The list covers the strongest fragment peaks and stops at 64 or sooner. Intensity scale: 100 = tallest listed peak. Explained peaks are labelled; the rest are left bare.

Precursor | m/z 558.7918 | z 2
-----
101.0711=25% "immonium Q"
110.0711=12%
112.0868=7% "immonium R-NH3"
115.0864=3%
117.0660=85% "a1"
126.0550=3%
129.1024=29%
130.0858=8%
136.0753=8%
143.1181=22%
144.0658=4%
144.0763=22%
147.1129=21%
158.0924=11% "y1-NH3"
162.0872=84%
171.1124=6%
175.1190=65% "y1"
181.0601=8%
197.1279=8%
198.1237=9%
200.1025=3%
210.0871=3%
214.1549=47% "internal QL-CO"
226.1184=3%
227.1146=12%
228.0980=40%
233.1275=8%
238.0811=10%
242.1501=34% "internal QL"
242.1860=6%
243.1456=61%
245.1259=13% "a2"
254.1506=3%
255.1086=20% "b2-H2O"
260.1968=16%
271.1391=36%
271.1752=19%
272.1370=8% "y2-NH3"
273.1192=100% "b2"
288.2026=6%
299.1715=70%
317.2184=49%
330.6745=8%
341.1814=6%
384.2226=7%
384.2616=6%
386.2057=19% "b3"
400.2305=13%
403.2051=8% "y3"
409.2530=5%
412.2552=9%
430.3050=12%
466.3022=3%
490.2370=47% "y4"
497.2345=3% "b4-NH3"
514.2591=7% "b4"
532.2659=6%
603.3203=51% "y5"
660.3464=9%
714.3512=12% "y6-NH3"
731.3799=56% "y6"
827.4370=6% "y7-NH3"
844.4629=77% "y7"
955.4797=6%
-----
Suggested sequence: [Carbamidomethyl]-SQLQISNNR [likely]
Observed mass: 1115.569 Da

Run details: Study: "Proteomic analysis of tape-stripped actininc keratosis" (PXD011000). The sample was taken from Homo sapiens. The sample: material: skin stratum corneum (tape strip); clinical group: actinic keratosis lesion. The proteins underwent trypsin digestion. Acquisition: HCD on Q Exactive.